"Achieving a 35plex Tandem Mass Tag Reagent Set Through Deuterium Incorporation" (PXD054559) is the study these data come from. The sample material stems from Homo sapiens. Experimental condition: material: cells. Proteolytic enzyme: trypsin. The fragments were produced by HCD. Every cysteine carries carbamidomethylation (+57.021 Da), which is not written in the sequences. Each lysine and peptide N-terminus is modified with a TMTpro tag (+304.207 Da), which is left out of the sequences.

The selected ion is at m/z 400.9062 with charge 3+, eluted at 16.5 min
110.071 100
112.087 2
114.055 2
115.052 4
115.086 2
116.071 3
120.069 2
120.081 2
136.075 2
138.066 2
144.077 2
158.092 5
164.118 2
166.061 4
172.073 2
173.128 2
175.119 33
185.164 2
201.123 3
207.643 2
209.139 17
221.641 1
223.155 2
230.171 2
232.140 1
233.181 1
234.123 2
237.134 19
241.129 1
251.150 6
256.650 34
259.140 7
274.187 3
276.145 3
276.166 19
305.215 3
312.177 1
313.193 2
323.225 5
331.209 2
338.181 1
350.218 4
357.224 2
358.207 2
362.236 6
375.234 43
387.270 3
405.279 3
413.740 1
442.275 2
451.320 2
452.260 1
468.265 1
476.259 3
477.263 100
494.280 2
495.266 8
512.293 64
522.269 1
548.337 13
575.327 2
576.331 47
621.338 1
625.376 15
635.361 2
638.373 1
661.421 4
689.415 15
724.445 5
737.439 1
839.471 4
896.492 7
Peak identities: 175.119 y1+ +R, 276.166 y2+ +T, 375.234 y3+ +V, 512.293 y4+ +H, 256.650 y4++, 625.376 y5+ +I, 313.193 y5++, 724.445 y6+ +V, 839.471 y7+ +D, 362.236 b1+ +G, 477.263 b2+ +D, 576.331 b3+ +V, 689.415 b4+ +I, 413.740 b5++ +H, 158.092 y1-NH3+, 259.140 y2-NH3+, 357.224 y3-H2O+, 358.207 y3-NH3+, 494.280 y4-H2O+, 495.266 y4-NH3+, 548.337 a3+, 661.421 a4+, 173.128 internal VT-CO, 201.123 internal VT, 209.139 internal HV-CO, 223.155 internal IH-CO, 237.134 internal HV, 251.150 internal IH, 338.181 internal HVT, 350.218 internal VIH, 110.071 immonium H, 112.087 immonium R-NH3, 305.215 cleaved tag
Top hit: GDVIHVTR
Estimated confidence: very strong
Lower-ranked matches: none close
Mods: only the fixed ones; Chemical formula: C46[13C]7H90N14[15N]2O15; Theoretical neutral mass: 1199.6947 Da; Precursor error: +1.7 ppm; Protein's organism: Homo sapiens